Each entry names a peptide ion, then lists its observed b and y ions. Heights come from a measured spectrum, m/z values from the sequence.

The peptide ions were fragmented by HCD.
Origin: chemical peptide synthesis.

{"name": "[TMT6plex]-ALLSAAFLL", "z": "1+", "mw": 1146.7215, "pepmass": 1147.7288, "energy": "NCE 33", "masses": [301.207, 414.291, 527.375, 614.407, 685.445, 756.482, 903.550, 1016.634], "heights": [32, 61, 45, 64, 62, 100, 76, 28], "annotation": ["b1", "b2", "b3", "b4", "b5", "b6", "b7", "b8"]}

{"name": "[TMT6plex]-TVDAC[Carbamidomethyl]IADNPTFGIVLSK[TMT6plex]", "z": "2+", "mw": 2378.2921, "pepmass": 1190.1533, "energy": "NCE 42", "masses": [331.218, 376.276, 430.286, 463.308, 545.313, 576.392, 616.350, 675.460, 776.381, 788.544, 845.566, 889.465, 960.502, 992.634, 1075.529, 1189.572, 1190.735, 1304.778], "heights": [41, 29, 20, 36, 100, 27, 27, 19, 52, 3, 10, 15, 12, 4, 20, 11, 4, 1], "annotation": ["b1", "y1", "b2", "y2", "b3", "y3", "b4", "y4", "b5", "y5", "y6", "b6", "b7", "y7", "b8", "b9", "y9", "y10"]}

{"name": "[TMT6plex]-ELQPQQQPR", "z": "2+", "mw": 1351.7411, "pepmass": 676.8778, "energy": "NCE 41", "masses": [175.119, 272.172, 359.213, 400.230, 472.297, 528.289, 600.355, 656.347, 697.408, 753.400, 825.467, 881.459, 953.525, 994.543, 1081.584], "heights": [14, 24, 62, 7, 45, 5, 100, 3, 3, 47, 16, 10, 9, 25, 4], "annotation": ["y1", "y2", "b1", "y3", "b2", "y4", "b3", "y5", "b4", "y6", "b5", "y7", "b6", "y8", "b7"]}

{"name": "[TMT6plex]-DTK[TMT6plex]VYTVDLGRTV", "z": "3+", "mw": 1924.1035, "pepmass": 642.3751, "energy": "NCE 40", "masses": [118.086, 219.134, 345.197, 375.235, 402.255, 432.257, 451.789, 533.321, 545.341, 583.845, 633.379, 660.367, 690.892, 740.440, 747.434, 759.436, 775.945, 790.964, 803.503, 860.484, 902.571, 1023.547, 1122.615], "heights": [3, 11, 22, 2, 20, 6, 25, 26, 93, 25, 12, 11, 100, 3, 7, 6, 7, 15, 2, 11, 1, 10, 5], "annotation": ["y1", "y2", "b1", "y3", "b3(2+)", "y4", "b4(2+)", "b5(2+)", "y5", "b6(2+)", "b7(2+)", "y6", "b8(2+)", "y11(2+)", "b9(2+)", "y7", "b10(2+)", "y12(2+)", "b3", "y8", "b4", "y9", "y10"]}

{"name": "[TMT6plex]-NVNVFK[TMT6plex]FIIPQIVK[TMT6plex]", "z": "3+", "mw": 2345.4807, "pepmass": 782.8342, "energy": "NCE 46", "masses": [344.213, 376.276, 443.282, 475.344, 557.324, 580.863, 588.428, 654.397, 656.393, 710.939, 716.487, 767.482, 803.461, 813.540, 926.624, 1160.719, 1307.788], "heights": [87, 100, 38, 69, 74, 92, 34, 78, 46, 28, 10, 7, 24, 58, 6, 6, 4], "annotation": ["b1", "y1", "b2", "y2", "b3", "b6(2+)", "y3", "b7(2+)", "b4", "b8(2+)", "y4", "b9(2+)", "b5", "y5", "y6", "b6", "b7"]}

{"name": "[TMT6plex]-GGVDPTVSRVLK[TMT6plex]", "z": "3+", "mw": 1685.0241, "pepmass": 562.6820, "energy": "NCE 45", "masses": [287.192, 344.213, 376.276, 416.284, 443.282, 465.819, 489.360, 549.809, 558.308, 564.869, 588.428, 622.382, 655.361, 756.409, 831.561, 855.477, 942.509, 1031.677, 1128.730], "heights": [6, 15, 23, 4, 18, 2, 22, 2, 100, 42, 15, 1, 2, 10, 1, 2, 1, 1, 4], "annotation": ["b1", "b2", "y1", "y5(2+)", "b3", "y6(2+)", "y2", "b9(2+)", "b4", "y8(2+)", "y3", "y9(2+)", "b5", "b6", "y5", "b7", "b8", "y7", "y8"]}

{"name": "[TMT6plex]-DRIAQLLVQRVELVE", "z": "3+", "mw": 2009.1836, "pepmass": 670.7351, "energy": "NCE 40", "masses": [148.060, 247.129, 251.153, 307.695, 343.213, 345.197, 407.243, 463.785, 501.298, 520.327, 569.861, 599.364, 614.382, 633.890, 685.419, 711.941, 744.425, 761.475, 813.478, 825.996, 833.504, 872.484, 882.538, 926.562, 932.073, 971.552, 1039.646, 1084.636, 1138.715, 1197.720, 1325.779, 1396.816], "heights": [70, 47, 55, 7, 18, 20, 78, 63, 7, 100, 80, 3, 3, 37, 10, 13, 12, 7, 17, 58, 17, 18, 18, 17, 3, 37, 8, 23, 7, 10, 3, 3], "annotation": ["y1", "y2", "b2(2+)", "b3(2+)", "b4(2+)", "b1", "b5(2+)", "b6(2+)", "b2", "b7(2+)", "b8(2+)", "y10(2+)", "b3", "b9(2+)", "b4", "b10(2+)", "y6", "b11(2+)", "b5", "b12(2+)", "y14(2+)", "y7", "b13(2+)", "b6", "b14(2+)", "y8", "b7", "y9", "b8", "y10", "y11", "y12"]}

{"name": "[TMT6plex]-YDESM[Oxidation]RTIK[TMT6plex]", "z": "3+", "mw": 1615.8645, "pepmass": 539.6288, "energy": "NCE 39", "masses": [373.758, 376.276, 393.234, 489.360, 508.260, 555.313, 590.407, 637.303, 724.335], "heights": [25, 88, 12, 62, 100, 12, 50, 25, 25], "annotation": ["y4(2+)", "y1", "b1", "y2", "b2", "y7(2+)", "y3", "b3", "b4"]}

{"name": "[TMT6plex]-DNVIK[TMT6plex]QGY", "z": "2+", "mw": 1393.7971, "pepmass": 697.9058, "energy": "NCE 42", "masses": [182.081, 345.197, 459.240, 514.829, 558.308, 578.858, 607.369, 671.393, 724.419, 837.503, 936.572, 1050.615], "heights": [2, 45, 82, 16, 100, 9, 4, 54, 36, 17, 4, 8], "annotation": ["y1", "b1", "b2", "b5(2+)", "b3", "b6(2+)", "b7(2+)", "b4", "y4", "y5", "y6", "y7"]}

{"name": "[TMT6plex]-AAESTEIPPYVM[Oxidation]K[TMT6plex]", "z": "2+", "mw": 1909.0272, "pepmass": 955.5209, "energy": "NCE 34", "masses": [301.207, 372.244, 376.276, 490.278, 501.287, 523.311, 588.319, 622.380, 689.367, 785.443, 818.409, 882.496, 931.493, 979.548, 1092.632, 1288.662, 1322.723, 1387.731, 1409.755], "heights": [18, 14, 18, 5, 25, 7, 12, 4, 12, 1, 88, 5, 100, 51, 3, 1, 1, 1, 1], "annotation": ["b1", "b2", "y1", "y6(2+)", "b3", "y2", "b4", "y3", "b5", "y4", "b6", "y5", "b7", "y6", "y7", "b10", "y9", "b11", "y10"]}

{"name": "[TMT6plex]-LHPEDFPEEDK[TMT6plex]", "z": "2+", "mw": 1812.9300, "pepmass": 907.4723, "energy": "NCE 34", "masses": [343.254, 376.276, 423.724, 480.313, 491.303, 620.345, 667.819, 706.409, 736.349, 749.388, 821.435, 846.441, 968.504, 993.509, 1108.536, 1194.599, 1237.579, 1323.642, 1334.631, 1438.669, 1471.690], "heights": [65, 57, 2, 100, 12, 12, 8, 6, 17, 3, 45, 41, 10, 44, 11, 3, 8, 3, 70, 10, 8], "annotation": ["b1", "y1", "y5(2+)", "b2", "y2", "y3", "y9(2+)", "b4", "y10(2+)", "y4", "b5", "y5", "b6", "y6", "y7", "b8", "y8", "b9", "y9", "b10", "y10"]}

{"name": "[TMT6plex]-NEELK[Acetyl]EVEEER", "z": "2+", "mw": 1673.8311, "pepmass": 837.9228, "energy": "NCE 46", "masses": [175.119, 304.162, 344.213, 433.204, 473.256, 562.247, 602.298, 661.315, 715.382, 790.358, 885.488, 960.463, 1014.531, 1073.547, 1202.590], "heights": [100, 56, 52, 19, 55, 4, 94, 14, 37, 3, 16, 2, 9, 4, 2], "annotation": ["y1", "y2", "b1", "y3", "b2", "y4", "b3", "y5", "b4", "y6", "b5", "y7", "b6", "y8", "y9"]}

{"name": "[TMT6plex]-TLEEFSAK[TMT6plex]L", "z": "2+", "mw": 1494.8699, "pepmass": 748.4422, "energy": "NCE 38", "masses": [331.218, 444.302, 489.360, 560.397, 573.345, 647.429, 682.895, 702.387, 794.497, 849.456, 923.540, 936.488, 1007.525, 1052.583, 1165.667], "heights": [100, 53, 62, 45, 84, 60, 77, 90, 60, 46, 47, 40, 32, 43, 39], "annotation": ["b1", "b2", "y2", "y3", "b3", "y4", "b8(2+)", "b4", "y5", "b5", "y6", "b6", "b7", "y7", "y8"]}